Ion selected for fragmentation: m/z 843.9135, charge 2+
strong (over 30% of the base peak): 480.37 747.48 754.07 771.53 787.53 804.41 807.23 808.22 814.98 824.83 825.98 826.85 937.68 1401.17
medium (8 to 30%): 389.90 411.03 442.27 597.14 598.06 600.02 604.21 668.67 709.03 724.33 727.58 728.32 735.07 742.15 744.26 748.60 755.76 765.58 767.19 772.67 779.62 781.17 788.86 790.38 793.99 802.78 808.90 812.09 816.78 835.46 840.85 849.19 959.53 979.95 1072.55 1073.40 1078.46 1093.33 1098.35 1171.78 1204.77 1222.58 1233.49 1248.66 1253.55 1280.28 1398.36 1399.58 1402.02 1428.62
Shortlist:
* (pyro)-QESTSVEQSKPVDAAK - high
Chemical formula: C70H115N19O29
Calculated monoisotopic mass: 1685.8108 Da
Precursor mass error: +1.0 ppm
Bond coverage: 6 of 15
Protein match: Armadillo-like repeats domain-containing protein (KP509_03G050800, A0A8T2V3Y4)
Location: 65-80
Observed mass: 1685.812 Da
Fragment matches:
744.26 b7+
411.03 b4-H2O+
728.32 y7+
1072.55 y10+
1398.36 b13+
597.14 b6-H2O+
1428.62 y14-H2O+
600.02 y6+
1171.78 y11+
1073.40 y10+ iso1

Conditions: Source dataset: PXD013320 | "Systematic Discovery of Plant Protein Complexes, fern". Sample source (organism): Ceratopteris richardii. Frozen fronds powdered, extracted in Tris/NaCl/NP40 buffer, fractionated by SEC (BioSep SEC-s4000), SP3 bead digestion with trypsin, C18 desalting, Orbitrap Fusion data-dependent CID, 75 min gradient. Conditions of this sample: run type: fraction series; material: frond extract; extract: native extract, size exclusion chromatography. Digestion: trypsin. Instrument used: Orbitrap Fusion. MS2 resolution: low (0.5 m/z tolerance).